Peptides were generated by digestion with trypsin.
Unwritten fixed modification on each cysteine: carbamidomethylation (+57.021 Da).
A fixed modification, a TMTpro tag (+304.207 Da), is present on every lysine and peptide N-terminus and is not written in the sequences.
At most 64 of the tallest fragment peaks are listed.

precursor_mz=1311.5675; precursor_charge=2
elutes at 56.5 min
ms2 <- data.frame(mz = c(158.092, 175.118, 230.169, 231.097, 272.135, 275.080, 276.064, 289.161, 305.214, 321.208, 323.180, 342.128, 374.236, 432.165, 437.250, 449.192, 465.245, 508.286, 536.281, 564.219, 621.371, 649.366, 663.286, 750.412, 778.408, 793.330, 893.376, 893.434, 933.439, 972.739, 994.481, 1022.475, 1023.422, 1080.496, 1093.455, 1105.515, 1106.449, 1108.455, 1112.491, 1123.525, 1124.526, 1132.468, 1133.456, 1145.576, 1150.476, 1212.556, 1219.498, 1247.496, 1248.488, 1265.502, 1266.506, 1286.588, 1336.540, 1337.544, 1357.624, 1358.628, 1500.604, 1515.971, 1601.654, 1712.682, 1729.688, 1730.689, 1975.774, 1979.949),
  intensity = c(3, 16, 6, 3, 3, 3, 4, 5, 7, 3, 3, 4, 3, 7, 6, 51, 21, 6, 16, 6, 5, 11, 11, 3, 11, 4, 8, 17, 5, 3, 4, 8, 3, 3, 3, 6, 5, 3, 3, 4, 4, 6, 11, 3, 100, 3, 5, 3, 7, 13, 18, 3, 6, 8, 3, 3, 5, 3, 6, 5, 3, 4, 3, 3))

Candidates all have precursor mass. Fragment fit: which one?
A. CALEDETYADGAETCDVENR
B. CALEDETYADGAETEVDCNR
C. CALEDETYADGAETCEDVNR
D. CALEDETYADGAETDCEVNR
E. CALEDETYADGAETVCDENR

B, namely CALEDETYADGAETEVDCNR. b and y ions matched to peaks: 17 for A, 20 for B, 17 for C, 17 for D and 17 for E.

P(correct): 99%
Assignments: y1-NH3 158.092, y1 175.118, int. ET 231.097, y2-NH3 272.135, int. CN 275.080, int. DC 276.064, y2 289.161, intact tag 305.214, y3-NH3 432.165, a1 437.250, y3 449.192, b1 465.245, a2 508.286, b2 536.281, y4 564.219, a3 621.371, b3 649.366, y5 663.286, a4 750.412, b4 778.408, y7 893.376, b5 893.434, a6 994.481, b6 1022.475, y9 1093.455, b7-H2O 1105.515, b7 1123.525, b7 13C 1124.526, y10-H2O 1132.468, y10-NH3 1133.456, y10 1150.476, y11-H2O 1247.496, y11-NH3 1248.488, y11 1265.502, y11 13C 1266.506, b8 1286.588, y12 1336.540, y12 13C 1337.544, b9 1357.624, b9 13C 1358.628, y15-NH3 1712.682, y15 1729.688, y15 13C 1730.689